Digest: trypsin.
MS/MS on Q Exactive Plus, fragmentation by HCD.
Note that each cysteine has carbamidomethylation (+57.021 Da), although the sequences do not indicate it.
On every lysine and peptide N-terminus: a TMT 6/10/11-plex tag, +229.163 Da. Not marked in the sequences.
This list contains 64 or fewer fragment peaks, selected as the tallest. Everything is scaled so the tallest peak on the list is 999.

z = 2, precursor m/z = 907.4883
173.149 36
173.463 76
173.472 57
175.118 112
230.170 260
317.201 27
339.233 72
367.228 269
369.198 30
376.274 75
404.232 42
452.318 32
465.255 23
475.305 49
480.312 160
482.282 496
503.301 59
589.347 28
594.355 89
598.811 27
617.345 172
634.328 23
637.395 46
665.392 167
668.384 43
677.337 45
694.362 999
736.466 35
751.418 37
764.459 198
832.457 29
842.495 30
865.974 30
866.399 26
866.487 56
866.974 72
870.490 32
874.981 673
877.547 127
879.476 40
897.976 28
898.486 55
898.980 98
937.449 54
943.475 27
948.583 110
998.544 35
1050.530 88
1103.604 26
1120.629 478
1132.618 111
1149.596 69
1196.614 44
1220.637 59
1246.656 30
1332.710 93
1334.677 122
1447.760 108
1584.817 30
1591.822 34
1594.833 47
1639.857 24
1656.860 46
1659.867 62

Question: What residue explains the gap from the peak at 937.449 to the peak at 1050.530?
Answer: The residue matching the gap of 113.081 is leucine or isoleucine (L/I), residue mass 113.084.

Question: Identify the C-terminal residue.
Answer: Arginine, R.

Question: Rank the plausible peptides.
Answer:
1) HINAVLAGDPDIGHR | 0.90

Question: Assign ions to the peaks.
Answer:
- 175.118: y1
- 369.198: y3
- 482.282: y4
- 694.362: y6
- 937.449: y9
- 1050.530: y10
- 1149.596: y11
- 1220.637: y12
- 1334.677: y13
- 1447.760: y14
- 367.228: b1
- 480.312: b2
- 594.355: b3
- 665.392: b4
- 764.459: b5
- 877.547: b6
- 948.583: b7
- 503.301: b8++
- 1120.629: b9
- 1332.710: b11
- 1639.857: b14
- 465.255: y4-NH3
- 677.337: y6-NH3
- 1103.604: b9-NH3
- 339.233: a1
- 452.318: a2
- 637.395: a4
- 736.466: a5
- 898.486: precursor-H2O++
- 898.980: precursor-NH3++
- 230.170: tag ion

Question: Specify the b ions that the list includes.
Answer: b1, b2, b3, b4, b5, b6, b7, b8, b9, b11 and b14.

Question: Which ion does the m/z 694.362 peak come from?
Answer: The ion observed at m/z 694.362 is y6. It represents the last 6 residues (PDIGHR), charge 1+.

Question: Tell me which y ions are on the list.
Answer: y1, y3, y4, y6, y9, y10, y11, y12, y13 and y14.

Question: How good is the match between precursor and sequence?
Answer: Taking 907.4972 as the calculated m/z, the error equals -9.8 ppm.